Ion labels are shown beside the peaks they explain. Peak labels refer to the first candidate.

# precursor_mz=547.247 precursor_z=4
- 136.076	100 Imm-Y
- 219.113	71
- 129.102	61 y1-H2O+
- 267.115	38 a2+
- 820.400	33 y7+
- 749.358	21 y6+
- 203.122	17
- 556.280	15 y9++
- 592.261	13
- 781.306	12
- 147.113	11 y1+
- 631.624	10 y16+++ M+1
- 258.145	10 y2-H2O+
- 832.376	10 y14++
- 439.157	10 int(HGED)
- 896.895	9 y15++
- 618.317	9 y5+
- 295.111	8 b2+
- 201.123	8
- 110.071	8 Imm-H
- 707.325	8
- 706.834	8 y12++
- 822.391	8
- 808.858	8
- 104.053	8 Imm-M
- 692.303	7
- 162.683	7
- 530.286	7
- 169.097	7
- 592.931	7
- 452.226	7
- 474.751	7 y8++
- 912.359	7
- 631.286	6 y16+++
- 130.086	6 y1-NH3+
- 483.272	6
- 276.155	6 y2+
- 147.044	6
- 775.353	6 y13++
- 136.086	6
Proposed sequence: YMVENHGEDYKAMARDEK
Chance of being right: 99%
Not ruled out: none in contention
Modified residues: none | Chemical formula: C92H140N26O32S2 | Monoisotopic mass: 2184.9568 Da | Intensity explained: 65% | Bonds covered: 12 of 17 | Protein match: Nucleolar protein 16 (NOP16, Q9Y3C1) | Species: Homo sapiens

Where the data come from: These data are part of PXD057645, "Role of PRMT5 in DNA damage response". Sampled organism(s): Homo sapiens. Experimental condition: treatment: untreated. For digestion, trypsin was used. Data were collected with HCD fragmentation on Orbitrap Exploris 240.